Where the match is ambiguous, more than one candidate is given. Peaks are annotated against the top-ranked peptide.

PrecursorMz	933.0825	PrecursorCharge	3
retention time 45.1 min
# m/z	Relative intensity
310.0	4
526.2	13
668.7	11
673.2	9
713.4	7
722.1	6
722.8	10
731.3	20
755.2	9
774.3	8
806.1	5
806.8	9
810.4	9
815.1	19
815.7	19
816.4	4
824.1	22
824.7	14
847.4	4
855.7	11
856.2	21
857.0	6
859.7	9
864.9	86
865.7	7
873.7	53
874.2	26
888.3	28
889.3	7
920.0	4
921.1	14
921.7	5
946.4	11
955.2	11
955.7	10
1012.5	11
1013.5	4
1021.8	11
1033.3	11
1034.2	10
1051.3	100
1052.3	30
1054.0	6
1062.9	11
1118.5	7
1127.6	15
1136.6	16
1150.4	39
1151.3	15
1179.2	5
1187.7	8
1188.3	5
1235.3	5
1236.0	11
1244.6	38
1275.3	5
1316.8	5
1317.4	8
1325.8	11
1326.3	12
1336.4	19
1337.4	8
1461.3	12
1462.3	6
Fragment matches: {"y2": 310.0, "y5": 673.2, "y6": 774.3, "y7": 888.3, "y8": 1051.3, "y9": 1150.4, "y10": 1336.4, "y10²⁺": 668.7, "y15²⁺": 920.0, "y17²⁺": 1021.8, "b7": 755.2, "b8": 856.2, "b12": 1275.3, "b14": 1461.3, "b14²⁺": 731.3, "b15²⁺": 824.1, "b16²⁺": 873.7, "b17²⁺": 955.2, "b18²⁺": 1012.5, "b19²⁺": 1062.9, "b20²⁺": 1136.6, "b21²⁺": 1187.7, "b22²⁺": 1244.6, "b23²⁺": 1326.3, "y8-H2O": 1033.3, "y13-H2O²⁺": 810.4, "b14-H2O²⁺": 722.1, "b15-H2O²⁺": 815.1, "b16-H2O²⁺": 864.9, "b17-H2O²⁺": 946.4, "b20-H2O²⁺": 1127.6, "b23-H2O²⁺": 1316.8, "y4 or y8²⁺": 526.2, "y7 13C": 889.3, "y8 13C": 1052.3, "y9 13C": 1151.3, "y10 13C": 1337.4, "b14 13C": 1462.3}
Candidate: SHSTQTLTCNSDGEWVYNTFCIYK
ID confidence: 0.99
Alternatives: none
PTMs: none
Elemental formula: C122H177N31O41S2
Monoisotopic mass: 2796.2160 Da
Precursor error: +3.5 ppm
Explained intensity: 76%
Source protein: C4b-binding protein alpha chain (C4BPA, P04003)
Measured neutral mass: 2796.226 Da
Stretches of unproven order: S1-L7, N10-D12, G13-E14

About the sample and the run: Sampled organism(s): Homo sapiens. Protease used: trypsin. Acquisition instrument: LTQ Orbitrap Velos. Low-resolution MS/MS; allow 0.5 m/z on fragment masses.